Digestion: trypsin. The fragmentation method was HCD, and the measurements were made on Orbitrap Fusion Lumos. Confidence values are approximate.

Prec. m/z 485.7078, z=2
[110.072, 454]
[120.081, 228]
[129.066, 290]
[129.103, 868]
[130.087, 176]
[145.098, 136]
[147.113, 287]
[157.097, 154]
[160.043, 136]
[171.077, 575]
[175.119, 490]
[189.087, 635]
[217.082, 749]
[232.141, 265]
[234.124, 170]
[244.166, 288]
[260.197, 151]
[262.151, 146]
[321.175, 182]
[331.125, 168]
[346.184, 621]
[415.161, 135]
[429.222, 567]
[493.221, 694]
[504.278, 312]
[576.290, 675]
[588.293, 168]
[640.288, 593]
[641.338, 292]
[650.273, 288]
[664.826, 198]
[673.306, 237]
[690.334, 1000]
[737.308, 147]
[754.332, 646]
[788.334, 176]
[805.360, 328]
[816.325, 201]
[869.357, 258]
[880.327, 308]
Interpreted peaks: 175.12 y(1) +R, 232.14 y(2) +G, 346.18 y(3) +N, 493.22 y(4) +M(ox), 640.29 y(5) +F, 754.33 y(6) +N, 869.36 y(7) +D, 217.08 b(2) +TD, 331.13 b(3) +N, 429.22 y(4)-CH4SO, 576.29 y(5)-CH4SO, 690.33 y(6)-CH4SO, 737.31 y(6)-NH3, 805.36 y(7)-CH4SO, 189.09 a(2), 120.08 immonium F
Potential peptides:
#1 TDNFM(ox)NGR [0.99]
Mods: oxidation on M5 | Chemical formula: C38H59N13O15S | Calculated monoisotopic mass: 969.3974 Da | Error: +3.7 ppm | Bond coverage: 7 of 7 | Observed mass: 969.401 Da | Residues the ladder does not order: none